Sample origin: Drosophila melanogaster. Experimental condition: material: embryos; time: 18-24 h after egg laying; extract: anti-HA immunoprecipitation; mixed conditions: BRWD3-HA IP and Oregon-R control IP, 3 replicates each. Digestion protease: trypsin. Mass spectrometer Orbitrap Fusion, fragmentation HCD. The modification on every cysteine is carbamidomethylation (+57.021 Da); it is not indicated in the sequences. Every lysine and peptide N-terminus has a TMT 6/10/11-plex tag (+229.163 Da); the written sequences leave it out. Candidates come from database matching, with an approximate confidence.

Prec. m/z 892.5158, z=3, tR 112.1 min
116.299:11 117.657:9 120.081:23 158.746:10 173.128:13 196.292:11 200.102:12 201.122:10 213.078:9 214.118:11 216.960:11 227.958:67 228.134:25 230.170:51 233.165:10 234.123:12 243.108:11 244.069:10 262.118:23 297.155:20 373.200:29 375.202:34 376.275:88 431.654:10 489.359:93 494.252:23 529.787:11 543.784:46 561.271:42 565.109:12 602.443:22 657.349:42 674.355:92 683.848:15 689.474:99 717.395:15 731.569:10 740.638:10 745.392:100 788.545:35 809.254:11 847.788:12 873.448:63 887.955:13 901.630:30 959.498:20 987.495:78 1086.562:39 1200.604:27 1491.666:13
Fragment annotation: 376.28 -> y1+ +K, 489.36 -> y2+ +L, 602.44 -> y3+ +L, 689.47 -> y4+ +S, 788.55 -> y5+ +V, 901.63 -> y6+ +L, 561.27 -> b3+ +SDE, 674.36 -> b4+ +L, 745.39 -> b5+ +A, 873.45 -> b6+ +Q, 987.50 -> b7+ +N, 1086.56 -> b8+ +V, 1200.60 -> b9+ +N, 717.40 -> a5+, 959.50 -> a7+, 173.13 -> internal LS-CO, 200.10 -> internal AQ, 201.12 -> internal LS, 214.12 -> internal NV, 228.13 -> internal NL, 234.12 -> internal NF-CO, 243.11 -> internal QN, 262.12 -> internal NF, 375.20 -> internal INF, 120.08 -> imm(F), 230.17 -> tag ion
Possible peptides:
* SDELAQNVNLSINFLVSLLK	confident
Modified residues: only the fixed ones
Chemical formula: C115[13C]8H205N27[15N]2O36
Precursor mass error: -2.1 ppm
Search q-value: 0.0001
Protein: Large ribosomal subunit protein uL1 (RpL10Ab, Q9VTP4)
Position in protein: 176-195